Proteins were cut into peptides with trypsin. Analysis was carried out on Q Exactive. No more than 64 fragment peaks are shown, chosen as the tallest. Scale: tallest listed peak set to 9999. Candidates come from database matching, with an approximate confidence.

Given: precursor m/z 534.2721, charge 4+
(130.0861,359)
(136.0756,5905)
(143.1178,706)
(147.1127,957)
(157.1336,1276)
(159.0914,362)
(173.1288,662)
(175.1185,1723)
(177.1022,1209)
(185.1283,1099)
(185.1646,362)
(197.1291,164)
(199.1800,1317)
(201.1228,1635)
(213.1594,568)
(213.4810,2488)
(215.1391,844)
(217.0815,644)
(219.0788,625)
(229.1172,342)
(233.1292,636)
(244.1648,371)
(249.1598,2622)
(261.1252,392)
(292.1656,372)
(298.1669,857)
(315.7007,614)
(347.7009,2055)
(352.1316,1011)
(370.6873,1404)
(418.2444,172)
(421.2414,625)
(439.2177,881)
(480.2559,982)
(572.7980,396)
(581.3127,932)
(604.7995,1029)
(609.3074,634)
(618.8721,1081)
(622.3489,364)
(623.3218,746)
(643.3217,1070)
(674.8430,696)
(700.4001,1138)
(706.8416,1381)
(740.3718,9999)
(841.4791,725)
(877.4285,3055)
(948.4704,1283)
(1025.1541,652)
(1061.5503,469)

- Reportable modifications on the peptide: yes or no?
  Yes, the peptide is modified: oxidation on M4 and oxidation on M9.

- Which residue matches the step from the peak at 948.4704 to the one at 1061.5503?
  Delta = 113.0799; match: leucine or isoleucine (L/I) (residue mass 113.0841).

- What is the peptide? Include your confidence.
  LYKM(+15.99)AVGFM(+15.99)LAHPYGFTR (0.99)

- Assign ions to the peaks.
  175.1185 → y1 +R
480.2559 → y4 +GFT
643.3217 → y5 +Y
740.3718 → y6 +P
370.6873 → y6^2
877.4285 → y7 +H
439.2177 → y7^2
948.4704 → y8 +A
1061.5503 → y9 +L
604.7995 → y10^2 +M(+15.99)
706.8416 → y12^2 +GF
623.3218 → b5
572.7980 → y10-CH4SO^2
674.8430 → y12-CH4SO^2
249.1598 → a2
157.1336 → int LA-CO
185.1283 → int LA
219.0788 → int M(+15.99)A
233.1292 → int M(+15.99)L-CO
261.1252 → int M(+15.99)L
292.1656 → int YK
352.1316 → int GFM(+15.99)
136.0756 → Y immonium

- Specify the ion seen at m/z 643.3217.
  That's y5 at m/z 643.3217, in other words the last 5 residues (YGFTR), charge 1+.